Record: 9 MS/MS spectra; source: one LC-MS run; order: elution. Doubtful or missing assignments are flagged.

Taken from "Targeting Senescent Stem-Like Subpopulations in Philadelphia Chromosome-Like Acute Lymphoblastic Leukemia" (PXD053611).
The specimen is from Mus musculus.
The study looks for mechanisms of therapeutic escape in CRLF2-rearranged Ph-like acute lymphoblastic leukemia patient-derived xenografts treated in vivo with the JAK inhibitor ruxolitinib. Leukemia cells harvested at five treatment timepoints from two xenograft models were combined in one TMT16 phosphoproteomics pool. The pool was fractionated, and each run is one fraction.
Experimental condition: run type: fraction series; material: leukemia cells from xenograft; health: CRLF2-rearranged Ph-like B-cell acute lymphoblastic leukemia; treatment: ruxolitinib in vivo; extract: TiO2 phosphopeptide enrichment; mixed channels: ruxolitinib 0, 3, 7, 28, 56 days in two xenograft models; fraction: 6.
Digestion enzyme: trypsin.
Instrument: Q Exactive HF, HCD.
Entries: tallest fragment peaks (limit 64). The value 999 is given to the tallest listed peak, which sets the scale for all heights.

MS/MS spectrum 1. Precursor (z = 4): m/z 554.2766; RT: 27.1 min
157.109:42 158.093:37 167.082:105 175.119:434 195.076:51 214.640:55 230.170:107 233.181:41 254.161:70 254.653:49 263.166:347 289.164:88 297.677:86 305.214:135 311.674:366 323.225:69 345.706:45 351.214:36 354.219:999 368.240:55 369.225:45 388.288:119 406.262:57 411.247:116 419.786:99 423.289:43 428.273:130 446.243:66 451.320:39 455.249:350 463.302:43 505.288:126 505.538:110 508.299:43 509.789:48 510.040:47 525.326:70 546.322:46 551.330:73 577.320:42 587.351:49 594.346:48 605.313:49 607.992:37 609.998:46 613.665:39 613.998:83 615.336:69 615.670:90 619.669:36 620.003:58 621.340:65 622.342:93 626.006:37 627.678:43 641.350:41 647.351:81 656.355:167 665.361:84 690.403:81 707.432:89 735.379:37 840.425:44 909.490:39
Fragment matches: y_1 +R 175.119; y_3 +PR 428.273; y_3²⁺ 214.640; y_4 +P 525.326; y_4²⁺ 263.166; b_1 +[TMTpro]-T 406.262; b_2²⁺ +K[TMTpro] 419.786; b_3²⁺ +S 463.302; y_1-H2O 157.109; y_1-NH3 158.093; y_3-NH3 411.247; y_4-NH3 508.299; y_4-NH3²⁺ 254.653; y_5-H3PO4 594.346; y_5-H3PO4²⁺ 297.677; y_6-H3PO4 707.432; y_6-H3PO4²⁺ 354.219; y_8-H3PO4 909.490; y_8-H3PO4²⁺ 455.249; b_7-H3PO4²⁺ 656.355; internal PR 254.161; internal PPR 351.214; whole tag 305.214
Ranking:
#1 [TMTpro]-TK[TMTpro]SS[Phospho]DSDLS[Phospho]PPRR [80%]
#2 [TMTpro]-TK[TMTpro]S[Phospho]SDSDLS[Phospho]PPRR [20%]

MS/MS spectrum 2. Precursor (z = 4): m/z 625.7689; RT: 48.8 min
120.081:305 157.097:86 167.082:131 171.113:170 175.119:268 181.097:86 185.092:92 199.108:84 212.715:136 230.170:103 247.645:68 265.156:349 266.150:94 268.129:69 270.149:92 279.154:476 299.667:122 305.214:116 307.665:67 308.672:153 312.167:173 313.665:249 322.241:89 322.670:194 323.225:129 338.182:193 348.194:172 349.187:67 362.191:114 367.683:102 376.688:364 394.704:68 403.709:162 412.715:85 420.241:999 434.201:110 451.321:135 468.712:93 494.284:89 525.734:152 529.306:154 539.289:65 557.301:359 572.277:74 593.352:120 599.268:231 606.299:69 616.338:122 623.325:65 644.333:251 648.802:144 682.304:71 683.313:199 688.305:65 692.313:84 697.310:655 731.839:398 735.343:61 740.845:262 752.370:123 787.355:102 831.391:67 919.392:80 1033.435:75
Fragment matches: y_1 +R 175.119; y_2 +Y 338.182; y_3 +R 494.284; y_3²⁺ 247.645; y_4 +E 623.325; y_4²⁺ 312.167; y_5 +E 752.370; y_5²⁺ 376.688; y_6²⁺ +D 434.201; b_1 +[TMTpro]-D 420.241; b_2 +H 557.301; b_2²⁺ 279.154; b_3 +S 644.333; b_3²⁺ 322.670; y_4-NH3 606.299; y_5-NH3 735.343; y_5-H2O²⁺ 367.683; y_7-H3PO4²⁺ 468.712; y_8-H3PO4²⁺ 525.734; y_9-H3PO4²⁺ 599.268; y_10-H3PO4²⁺ 648.802; y_11-H3PO4²⁺ 692.313; y_12-H3PO4²⁺ 740.845; b_2-H2O 539.289; b_2-H2O²⁺ 270.149; b_3-H2O²⁺ 313.665; b_4-H2O²⁺ 362.191; b_5-H3PO4²⁺ 412.715; a_2 529.306; a_3 616.338; internal SP-CO 157.097; internal SP-H2O 167.082; internal SP 185.092; imm(F) 120.081; whole tag 305.214
Ranking:
#1 [TMTpro]-DHSPT[Phospho]PSVFNS[Phospho]DEERYR [80%]
#2 [TMTpro]-DHS[Phospho]PTPSVFNS[Phospho]DEERYR [15%]

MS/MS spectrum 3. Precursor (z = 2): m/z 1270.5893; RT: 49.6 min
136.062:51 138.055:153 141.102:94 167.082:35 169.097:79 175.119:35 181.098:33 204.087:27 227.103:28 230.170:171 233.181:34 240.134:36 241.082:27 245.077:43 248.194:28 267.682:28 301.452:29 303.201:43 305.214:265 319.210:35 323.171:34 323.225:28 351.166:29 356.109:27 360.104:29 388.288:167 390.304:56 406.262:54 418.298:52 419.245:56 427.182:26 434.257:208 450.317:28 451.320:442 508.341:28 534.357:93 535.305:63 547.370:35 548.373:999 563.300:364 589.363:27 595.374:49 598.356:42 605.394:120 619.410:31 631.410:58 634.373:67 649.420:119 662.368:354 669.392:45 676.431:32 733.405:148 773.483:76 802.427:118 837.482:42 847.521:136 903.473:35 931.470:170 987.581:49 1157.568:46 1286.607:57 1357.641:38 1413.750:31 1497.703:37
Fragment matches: y_1 +K[TMTpro] 451.320; y_2 +P 548.373; y_3 +T 649.420; y_5 +PT 847.521; b_1 +[TMTpro]-E 434.257; b_2 +E 563.300; b_3 +V 662.368; b_4 +A 733.405; y_3-H2O 631.410; y_7-H3PO4 987.581; y_11-H3PO4 1413.750; b_5-H3PO4 802.427; b_6-H3PO4 931.470; b_8-H3PO4 1157.568; b_9-H3PO4 1286.607; b_10-H3PO4 1357.641; a_1 406.262; a_2 535.305; a_3 634.373; internal EP 227.103; internal PEEA 427.182; whole tag 305.214
Ranking:
#1 [TMTpro]-EEVAS[Phospho]EPEEAAS[Phospho]PTTPK[TMTpro] [99%]

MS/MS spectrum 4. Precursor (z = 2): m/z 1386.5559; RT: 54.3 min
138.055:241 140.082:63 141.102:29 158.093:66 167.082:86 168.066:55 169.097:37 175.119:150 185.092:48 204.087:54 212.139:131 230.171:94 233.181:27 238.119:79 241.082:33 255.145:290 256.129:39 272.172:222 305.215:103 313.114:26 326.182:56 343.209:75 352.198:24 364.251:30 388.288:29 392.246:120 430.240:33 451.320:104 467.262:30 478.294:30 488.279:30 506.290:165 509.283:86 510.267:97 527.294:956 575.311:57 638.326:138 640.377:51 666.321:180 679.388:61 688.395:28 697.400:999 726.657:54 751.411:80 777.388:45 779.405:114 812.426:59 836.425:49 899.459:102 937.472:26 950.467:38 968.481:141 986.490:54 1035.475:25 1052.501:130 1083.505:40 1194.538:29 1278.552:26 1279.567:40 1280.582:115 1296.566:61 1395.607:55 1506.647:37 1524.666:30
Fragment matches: y_1 +R 175.119; y_2 +P 272.172; y_3 +A 343.209; y_4 +S 430.240; y_5 +P 527.294; y_6 +I 640.377; y_7 +G 697.400; y_8 +D 812.426; y_9 +S 899.459; b_1 +[TMTpro]-S 392.246; b_2 +N 506.290; b_3 +C[Carbamidomethyl] 666.321; b_4 +L 779.405; b_5 +G 836.425; b_6 +T 937.472; b_7 +D 1052.501; b_9 +ED 1296.566; y_1-NH3 158.093; y_2-NH3 255.145; y_3-NH3 326.182; y_5-H2O 509.283; y_5-NH3 510.267; y_7-H2O 679.388; y_10-H3PO4 968.481; y_11-H3PO4 1083.505; b_2-H2O 488.279; b_7-NH3 1035.475; b_9-H2O 1278.552; a_1 364.251; a_2 478.294; a_3 638.326; a_4 751.411; internal AP-CO 141.102; internal PS-H2O 167.082; internal AP 169.097; internal PS 185.092; internal PSA-H2O 238.119; internal PSA 256.129; whole tag 305.215
Ranking:
#1 [TMTpro]-SNC[Carbamidomethyl]LGTDEDS[Phospho]QDS[Phospho]SDGIPSAPR [95%]

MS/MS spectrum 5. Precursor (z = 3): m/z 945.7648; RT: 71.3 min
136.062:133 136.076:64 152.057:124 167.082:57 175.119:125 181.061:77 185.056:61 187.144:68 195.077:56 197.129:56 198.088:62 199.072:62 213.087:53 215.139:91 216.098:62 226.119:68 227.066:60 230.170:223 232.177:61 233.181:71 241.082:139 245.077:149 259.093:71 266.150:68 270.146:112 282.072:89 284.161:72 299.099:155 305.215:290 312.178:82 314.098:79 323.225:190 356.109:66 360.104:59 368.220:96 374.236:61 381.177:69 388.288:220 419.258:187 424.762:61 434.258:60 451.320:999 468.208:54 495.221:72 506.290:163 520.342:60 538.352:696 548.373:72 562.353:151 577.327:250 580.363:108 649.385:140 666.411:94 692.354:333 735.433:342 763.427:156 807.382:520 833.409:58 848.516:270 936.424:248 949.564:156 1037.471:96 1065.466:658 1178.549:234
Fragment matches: y_1 +K[TMTpro] 451.320; y_2 +S 538.352; y_3 +Q 666.411; y_4 +S[Phospho] 833.409; b_1 +[TMTpro]-N 419.258; b_2 +S 506.290; b_3 +A 577.327; b_4 +D 692.354; b_5 +D 807.382; b_6 +E 936.424; b_7 +E 1065.466; b_8 +L 1178.549; y_2-H2O 520.342; y_3-NH3 649.385; y_4-H3PO4 735.433; y_4-H3PO4²⁺ 368.220; y_5-H3PO4 848.516; y_5-H3PO4²⁺ 424.762; y_6-H3PO4 949.564; a_7 1037.471; internal LT-CO 187.144; internal LT-H2O 197.129; internal TN-H2O 198.088; internal LT 215.139; internal TN 216.098; internal DE-H2O 227.066; internal EE-H2O 241.082; internal DE 245.077; internal EE 259.093; internal DDE 360.104; internal S[Phospho]LTL 495.221; whole tag 305.215
Ranking:
#1 [TMTpro]-NSADDEELTNDS[Phospho]LTLS[Phospho]QSK[TMTpro] [75%]
#2 [TMTpro]-NSADDEELT[Phospho]NDSLTLS[Phospho]QSK[TMTpro] [20%]

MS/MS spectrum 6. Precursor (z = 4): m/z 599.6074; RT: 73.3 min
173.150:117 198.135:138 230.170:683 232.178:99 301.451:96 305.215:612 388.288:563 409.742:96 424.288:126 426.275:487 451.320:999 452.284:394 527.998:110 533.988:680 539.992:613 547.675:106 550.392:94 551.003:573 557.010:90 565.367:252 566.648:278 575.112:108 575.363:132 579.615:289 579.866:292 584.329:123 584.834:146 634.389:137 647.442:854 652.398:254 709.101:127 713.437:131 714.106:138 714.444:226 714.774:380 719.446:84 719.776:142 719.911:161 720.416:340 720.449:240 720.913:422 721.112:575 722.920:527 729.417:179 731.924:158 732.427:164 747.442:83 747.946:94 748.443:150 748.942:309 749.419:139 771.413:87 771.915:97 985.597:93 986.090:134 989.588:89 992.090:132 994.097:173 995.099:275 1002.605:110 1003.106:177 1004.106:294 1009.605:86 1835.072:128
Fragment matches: y_1 +K[TMTpro] 451.320; y_2 +V 550.392; y_3 +P 647.442; b_1 +[TMTpro]-F 452.284; b_2 +L 565.367; b_3 +S 652.398; b_7²⁺ 713.437; b_8³⁺ +R 527.998; b_3-H2O 634.389; a_1 424.288; precursor-H3PO4⁴⁺ 575.112; whole tag 305.215; precursor-H3PO4⁴⁺+i 575.363
Ranking:
#1 [TMTpro]-FLSLNNK[TMTpro]RS[Phospho]PVK[TMTpro] [98%]

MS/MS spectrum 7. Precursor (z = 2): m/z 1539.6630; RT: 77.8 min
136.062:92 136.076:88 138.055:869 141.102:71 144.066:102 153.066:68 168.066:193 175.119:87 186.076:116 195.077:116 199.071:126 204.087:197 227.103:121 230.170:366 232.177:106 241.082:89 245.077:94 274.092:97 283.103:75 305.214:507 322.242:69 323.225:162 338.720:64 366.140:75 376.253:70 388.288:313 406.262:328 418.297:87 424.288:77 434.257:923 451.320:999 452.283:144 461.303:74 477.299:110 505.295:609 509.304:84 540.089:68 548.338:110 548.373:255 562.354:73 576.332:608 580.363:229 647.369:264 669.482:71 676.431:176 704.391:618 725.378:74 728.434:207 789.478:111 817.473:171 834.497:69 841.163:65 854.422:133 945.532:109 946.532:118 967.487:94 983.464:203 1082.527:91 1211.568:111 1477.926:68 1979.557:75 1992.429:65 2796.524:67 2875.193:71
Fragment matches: y_1 +K[TMTpro] 451.320; y_2 +E 580.363; b_1 +[TMTpro]-F 452.283; b_2 +G 509.304; b_4 +ES 725.378; b_5 +E 854.422; b_6 +E 983.464; b_7 +V 1082.527; b_8 +E 1211.568; y_2-H2O 562.354; a_1 424.288; whole tag 305.214
Ranking:
#1 [TMTpro]-FGESEEVEM[Oxidation]EVES[Phospho]DEEDQEK[TMTpro] [90%]

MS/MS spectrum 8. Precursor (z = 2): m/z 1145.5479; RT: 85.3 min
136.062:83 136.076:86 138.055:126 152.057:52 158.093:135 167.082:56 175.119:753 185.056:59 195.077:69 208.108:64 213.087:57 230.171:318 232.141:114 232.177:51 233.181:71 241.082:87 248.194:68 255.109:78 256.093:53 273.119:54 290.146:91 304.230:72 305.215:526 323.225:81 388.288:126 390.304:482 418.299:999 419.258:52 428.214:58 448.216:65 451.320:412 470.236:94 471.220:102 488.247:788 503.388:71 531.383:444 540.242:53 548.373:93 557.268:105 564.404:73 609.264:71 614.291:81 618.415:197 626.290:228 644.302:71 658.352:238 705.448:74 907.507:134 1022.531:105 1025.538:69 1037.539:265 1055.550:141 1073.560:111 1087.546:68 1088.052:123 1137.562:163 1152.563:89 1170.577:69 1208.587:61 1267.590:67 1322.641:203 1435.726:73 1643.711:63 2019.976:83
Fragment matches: y_1 +R 175.119; y_2 +D 290.146; y_4 +PT 488.247; b_1 +[TMTpro]-L 418.299; b_2 +L 531.383; b_3 +S 618.415; b_4 +S 705.448; b_6 +SD 907.507; b_7 +D 1022.531; b_8 +D 1137.562; b_10 +AN 1322.641; b_11 +I 1435.726; y_1-NH3 158.093; y_2-NH3 273.119; y_4-H2O 470.236; y_4-NH3 471.220; y_5-H3PO4 557.268; y_6-H3PO4 644.302; y_10-H3PO4 1055.550; y_11-H3PO4 1170.577; a_1 390.304; a_2 503.388; whole tag 305.215
Ranking:
#1 [TMTpro]-LLSSSDDDANILSS[Phospho]PTDR [95%]

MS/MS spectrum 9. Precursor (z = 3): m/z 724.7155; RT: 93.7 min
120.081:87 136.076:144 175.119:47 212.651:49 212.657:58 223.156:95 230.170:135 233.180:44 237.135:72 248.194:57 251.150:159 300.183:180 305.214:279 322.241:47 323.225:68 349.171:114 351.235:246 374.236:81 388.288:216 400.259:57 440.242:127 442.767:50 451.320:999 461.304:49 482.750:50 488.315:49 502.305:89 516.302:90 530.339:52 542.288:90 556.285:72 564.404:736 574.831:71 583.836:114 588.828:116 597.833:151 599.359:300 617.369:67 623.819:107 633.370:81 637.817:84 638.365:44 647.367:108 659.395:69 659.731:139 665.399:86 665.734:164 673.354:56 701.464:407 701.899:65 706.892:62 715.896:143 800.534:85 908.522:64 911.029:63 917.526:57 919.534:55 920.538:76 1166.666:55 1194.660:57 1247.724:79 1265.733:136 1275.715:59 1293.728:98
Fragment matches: y_1 +K[TMTpro] 451.320; y_2 +L 564.404; y_3 +H 701.464; y_3²⁺ 351.235; y_4 +V 800.534; b_2-H3PO4 530.339; b_3-H3PO4²⁺ 349.171; b_6-H3PO4²⁺ 482.750; b_7-H3PO4²⁺ 556.285; b_8-H3PO4²⁺ 637.817; imm(F) 120.081; imm(Y) 136.076; whole tag 305.214
Ranking:
#1 [TMTpro]-S[Phospho]RS[Phospho]PLGFYVHLK[TMTpro] [80%]
#2 [TMTpro]-S[Phospho]RSPLGFY[Phospho]VHLK[TMTpro] [10%]
#3 [TMTpro]-SRS[Phospho]PLGFY[Phospho]VHLK[TMTpro] [10%]